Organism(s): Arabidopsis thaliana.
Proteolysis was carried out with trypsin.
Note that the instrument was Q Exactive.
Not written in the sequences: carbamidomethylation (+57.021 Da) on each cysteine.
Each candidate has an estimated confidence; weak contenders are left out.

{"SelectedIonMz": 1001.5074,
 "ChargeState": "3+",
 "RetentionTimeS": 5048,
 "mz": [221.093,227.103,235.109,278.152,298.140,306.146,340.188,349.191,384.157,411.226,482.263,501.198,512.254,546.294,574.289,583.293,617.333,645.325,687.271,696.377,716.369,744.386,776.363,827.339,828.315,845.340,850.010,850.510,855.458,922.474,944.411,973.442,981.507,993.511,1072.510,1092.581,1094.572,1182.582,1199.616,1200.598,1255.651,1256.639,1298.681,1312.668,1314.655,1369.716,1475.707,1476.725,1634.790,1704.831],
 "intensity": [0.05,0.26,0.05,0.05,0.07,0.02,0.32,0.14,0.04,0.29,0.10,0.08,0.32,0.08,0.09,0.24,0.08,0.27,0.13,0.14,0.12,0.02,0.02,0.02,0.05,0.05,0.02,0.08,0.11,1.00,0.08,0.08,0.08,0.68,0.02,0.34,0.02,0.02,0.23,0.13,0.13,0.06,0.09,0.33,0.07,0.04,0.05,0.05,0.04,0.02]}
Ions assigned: {"internal YG": 221.093, "internal PE": 227.103, "internal AY": 235.109, "y2": 278.152, "internal APE": 298.140, "internal AYA": 306.146, "internal PEL": 340.188, "y3": 349.191, "internal YGY": 384.157, "internal APEL": 411.226, "internal PDSSN": 501.198, "y4": 512.254, "internal PELAY": 574.289, "y5": 583.293, "internal PELAYA": 645.325, "y6": 696.377, "b8": 855.458, "y8": 922.474, "y9": 993.511, "y10": 1092.581, "b11-NH3": 1182.582, "b11": 1199.616, "y11": 1255.651, "b12": 1298.681, "y12": 1312.668, "b13": 1369.716, "y16": 1704.831}
Best match: LLKPDSSNWSAVAGTYGYVAPELAYAMK
Confidence: secure, 99%
Other candidates: none close
PTMs: none; Molecular formula: C138H208N32O41S; Theoretical neutral mass: 3001.4895 Da; Error: +3.6 ppm; Matched intensity: 79%; Bond coverage: 14 of 27; Precursor neutral mass: 3001.500 Da; Residues whose order the peaks leave open: L1-N8, W9-A11, G14-Y16, P21-E22, M27-K28